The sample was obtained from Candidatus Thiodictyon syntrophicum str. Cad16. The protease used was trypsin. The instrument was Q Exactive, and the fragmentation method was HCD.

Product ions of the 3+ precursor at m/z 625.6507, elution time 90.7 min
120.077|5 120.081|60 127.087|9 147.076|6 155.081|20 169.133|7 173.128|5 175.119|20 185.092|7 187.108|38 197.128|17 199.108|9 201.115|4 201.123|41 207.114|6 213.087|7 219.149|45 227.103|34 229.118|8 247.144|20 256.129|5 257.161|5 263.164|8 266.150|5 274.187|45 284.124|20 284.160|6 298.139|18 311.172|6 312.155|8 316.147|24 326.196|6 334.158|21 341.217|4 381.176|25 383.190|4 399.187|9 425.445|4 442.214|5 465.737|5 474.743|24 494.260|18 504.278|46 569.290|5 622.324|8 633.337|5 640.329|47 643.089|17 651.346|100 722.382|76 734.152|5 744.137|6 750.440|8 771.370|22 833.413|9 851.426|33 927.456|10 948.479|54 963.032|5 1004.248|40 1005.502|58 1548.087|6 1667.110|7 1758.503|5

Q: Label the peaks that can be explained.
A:
- F immonium, 120.08
- GP-CO internal, 127.09
- GP internal, 155.08
- PV-CO internal, 169.13
- SI-CO internal, 173.13
- y1, 175.12
- a2, 185.09
- VS internal, 187.11
- PV internal, 197.13
- PE-CO internal, 199.11
- SI internal, 201.12
- b2, 213.09
- PE internal, 227.10
- EV internal, 229.12
- y2-NH3, 257.16
- y2, 274.19
- GPE internal, 284.12
- a3, 284.16
- PEA internal, 298.14
- b3, 312.16
- b4-H2O, 381.18
- VGPE internal, 383.19
- b4, 399.19
- y8-H2O²⁺, 465.74
- y8²⁺, 474.74
- b5-H2O, 494.26
- y4, 504.28
- b6, 569.29
- b7-H2O, 622.32
- y5-H2O, 633.34
- b7, 640.33
- y5, 651.35
- y6, 722.38
- b8, 771.37
- y7-H2O, 833.41
- y7, 851.43
- b10, 927.46
- y8, 948.48
- y9, 1005.50

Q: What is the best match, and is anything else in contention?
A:
#1 DPVSIGAMVGPEAFTEVR | 99%

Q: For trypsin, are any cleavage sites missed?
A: The peptide contains none.

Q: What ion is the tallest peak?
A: At m/z 651.346 the ion is y5, which denotes the last 5 residues (FTEVR), charge 1+.